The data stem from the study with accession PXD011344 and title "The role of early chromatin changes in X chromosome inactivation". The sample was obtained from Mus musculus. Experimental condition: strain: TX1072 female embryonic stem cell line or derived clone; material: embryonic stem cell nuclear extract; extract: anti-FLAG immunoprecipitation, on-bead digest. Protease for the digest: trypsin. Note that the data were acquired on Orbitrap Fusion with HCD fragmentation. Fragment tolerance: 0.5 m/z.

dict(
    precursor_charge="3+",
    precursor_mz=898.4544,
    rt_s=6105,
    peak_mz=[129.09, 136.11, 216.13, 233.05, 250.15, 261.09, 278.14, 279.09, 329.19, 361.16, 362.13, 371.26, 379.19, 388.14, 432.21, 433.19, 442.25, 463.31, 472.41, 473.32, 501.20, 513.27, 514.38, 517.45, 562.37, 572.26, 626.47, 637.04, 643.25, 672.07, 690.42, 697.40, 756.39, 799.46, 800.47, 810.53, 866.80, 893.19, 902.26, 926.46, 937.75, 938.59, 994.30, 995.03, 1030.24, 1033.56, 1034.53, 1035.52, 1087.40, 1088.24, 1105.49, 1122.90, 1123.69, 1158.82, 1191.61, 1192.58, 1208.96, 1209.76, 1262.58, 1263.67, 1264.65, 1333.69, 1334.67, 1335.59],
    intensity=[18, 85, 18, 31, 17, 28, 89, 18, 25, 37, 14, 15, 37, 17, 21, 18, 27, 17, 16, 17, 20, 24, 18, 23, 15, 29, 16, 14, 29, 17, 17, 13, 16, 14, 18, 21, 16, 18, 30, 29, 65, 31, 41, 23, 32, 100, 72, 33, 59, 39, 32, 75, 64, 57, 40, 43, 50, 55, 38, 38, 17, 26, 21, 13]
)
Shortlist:
#1 YNTAADALAALVDAAASAPQMDVSKTK	99%
Molecular formula: C115H189N31O41S; Monoisotopic mass: 2692.3378 Da; Intensity explained: 53%; Cleavages seen: 14 of 26; From protein: Nuclear receptor corepressor 1 (Ncor1, Q60974); Neutral mass: 2692.341 Da; Residues the ladder does not order: Y1-N2, D6-A7, L11-A14, S17-A18, P19-D22, S24-K27
Matched peaks: 463.31 y4, 562.37 y5, 1033.56 y9, 517.45 y9^2+, 1191.61 y11, 1262.58 y12, 1333.69 y13, 866.80 y17^2+, 902.26 y18^2+, 937.75 y19^2+, 994.30 y20^2+, 1087.40 y22^2+, 1122.90 y23^2+, 1208.96 y25^2+, 278.14 b2, 379.19 b3, 129.09 y1-18, 261.09 b2-17, 361.16 b3-18, 432.21 b4-18, 672.07 b14-18^2+, 250.15 a2, 136.11 imm. Y, 1034.53 y9 13C, 1263.67 y12 13C, 1334.67 y13 13C